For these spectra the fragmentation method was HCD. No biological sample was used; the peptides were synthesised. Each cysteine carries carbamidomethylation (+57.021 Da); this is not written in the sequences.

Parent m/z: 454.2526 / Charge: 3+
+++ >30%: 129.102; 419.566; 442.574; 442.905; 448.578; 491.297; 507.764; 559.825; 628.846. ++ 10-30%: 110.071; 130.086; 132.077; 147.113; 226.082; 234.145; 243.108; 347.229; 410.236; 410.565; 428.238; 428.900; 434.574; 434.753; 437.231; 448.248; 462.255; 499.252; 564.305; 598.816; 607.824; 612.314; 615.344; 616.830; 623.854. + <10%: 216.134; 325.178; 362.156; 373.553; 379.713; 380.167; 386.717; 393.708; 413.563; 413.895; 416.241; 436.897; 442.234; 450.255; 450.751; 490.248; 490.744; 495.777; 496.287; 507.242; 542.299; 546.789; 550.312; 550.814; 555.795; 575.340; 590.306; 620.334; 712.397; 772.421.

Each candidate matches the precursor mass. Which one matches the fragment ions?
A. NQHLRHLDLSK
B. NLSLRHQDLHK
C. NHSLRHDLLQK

Pick A, NQHLRHLDLSK. b and y ions that find a matching peak: 18 for A, 3 for B and 3 for C.

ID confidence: 99%
Peak identities: {"110.071": "immonium H", "129.102": "y(1)-H2O", "130.086": "y(1)-NH3", "147.113": "y(1)", "216.134": "y(2)-H2O", "226.082": "b(2)-NH3", "234.145": "y(2)", "243.108": "b(2)", "325.178": "b(5)++", "347.229": "y(3)", "362.156": "b(3)-H2O", "373.553": "y(9)+++", "380.167": "b(3)", "393.708": "b(6)++", "416.241": "y(10)+++", "434.753": "y(7)++", "448.248": "precursor-H2O+++", "448.578": "precursor-NH3+++", "450.255": "b(7)++", "462.255": "y(4)", "491.297": "y(8)++", "499.252": "b(8)-NH3++", "507.764": "b(8)++", "550.814": "y(9)-H2O++", "555.795": "b(9)-NH3++", "559.825": "y(9)++", "564.305": "b(9)++", "575.340": "y(5)", "598.816": "b(10)-H2O++", "607.824": "b(10)++", "615.344": "y(10)-NH3++", "623.854": "y(10)++", "712.397": "y(6)"}